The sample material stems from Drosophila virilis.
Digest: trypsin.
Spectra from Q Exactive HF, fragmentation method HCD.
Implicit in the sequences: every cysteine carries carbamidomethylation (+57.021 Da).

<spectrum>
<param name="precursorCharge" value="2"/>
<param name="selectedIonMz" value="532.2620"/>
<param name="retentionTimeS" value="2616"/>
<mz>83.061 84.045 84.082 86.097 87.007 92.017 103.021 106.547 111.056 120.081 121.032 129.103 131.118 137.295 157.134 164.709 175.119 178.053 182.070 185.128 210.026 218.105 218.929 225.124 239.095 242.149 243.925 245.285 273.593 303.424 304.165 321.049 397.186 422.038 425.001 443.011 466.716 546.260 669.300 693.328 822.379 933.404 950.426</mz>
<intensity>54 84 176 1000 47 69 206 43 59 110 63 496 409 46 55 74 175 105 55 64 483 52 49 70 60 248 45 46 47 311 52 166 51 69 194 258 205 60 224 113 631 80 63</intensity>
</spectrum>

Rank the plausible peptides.
1. LQEFNQER | 99%

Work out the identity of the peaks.
84.045 [Imm-E-H2O], 86.097 [Imm-L/I], 120.081 [Imm-F], 175.119 [y1], 225.124 [b2-NH3], 242.149 [b2], 304.165 [y2], 466.716 [y7-H2O++], 546.260 [y4], 693.328 [y5], 822.379 [y6], 933.404 [y7-NH3], 950.426 [y7]

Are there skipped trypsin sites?
No, none.

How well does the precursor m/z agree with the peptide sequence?
Error 0.0 ppm vs. calculated m/z 532.2620.

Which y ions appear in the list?
y1, y2, y4, y5, y6 and y7.

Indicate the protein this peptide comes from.
Protein no-on-transient A (nonA, Q9GRW7), residues 456 to 463; it is shared, with other genes numbering 1.